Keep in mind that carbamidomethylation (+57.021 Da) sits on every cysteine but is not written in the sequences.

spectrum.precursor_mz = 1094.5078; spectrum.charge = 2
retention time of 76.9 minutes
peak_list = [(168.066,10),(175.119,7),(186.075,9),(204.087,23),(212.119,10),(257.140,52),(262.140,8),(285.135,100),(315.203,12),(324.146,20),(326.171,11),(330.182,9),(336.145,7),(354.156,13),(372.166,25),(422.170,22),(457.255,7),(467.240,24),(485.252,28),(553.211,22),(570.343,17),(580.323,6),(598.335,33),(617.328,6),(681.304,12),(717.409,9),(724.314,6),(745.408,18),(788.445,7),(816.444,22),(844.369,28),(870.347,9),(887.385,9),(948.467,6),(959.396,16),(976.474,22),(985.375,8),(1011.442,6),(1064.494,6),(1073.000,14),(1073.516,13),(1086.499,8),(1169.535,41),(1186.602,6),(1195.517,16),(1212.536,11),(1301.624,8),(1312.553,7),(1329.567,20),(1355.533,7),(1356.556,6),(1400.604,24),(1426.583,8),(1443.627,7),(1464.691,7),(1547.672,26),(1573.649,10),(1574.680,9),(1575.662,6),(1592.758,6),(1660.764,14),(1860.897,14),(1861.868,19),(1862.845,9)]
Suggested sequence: HFSLLFACPIDYK(carb)MCDK
Match confidence: 90%
Modified residues: carbamylation on K13
Formula: C98H146N24O27S3
Calculated mass: 2186.9951 Da
Precursor error: +2.7 ppm
Share of listed intensity explained: 58%
Precursor neutral mass: 2187.001 Da
Annotated peaks: 285.135 b2, 257.140 a2, 598.335 b5, 485.252 b4, 372.166 b3, 467.240 b4-H2O, 422.170 y3, 553.211 y4, 816.444 b7, 976.474 b8, 745.408 b6, 570.343 a5, 1195.517 y9-NH3, 1073.516 b9, 354.156 b3-H2O, 326.171 int PID, 1212.536 y9, 1573.649 y12-NH3, 887.385 y6, 870.347 y6-NH3, 717.409 a6, 1426.583 y11-NH3, 262.140 y2, 985.375 y7-NH3, 1301.624 b11, 788.445 a7, 1355.533 y10-NH3, 457.255 a4, 1443.627 y11, 1464.691 b12, 580.323 b5-H2O, 1186.602 b10, 724.314 y5

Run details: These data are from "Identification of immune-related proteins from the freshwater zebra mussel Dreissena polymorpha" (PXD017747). The analysed material came from Dreissena polymorpha. Protein digestion was performed with trypsin. These spectra were measured on Q Exactive HF.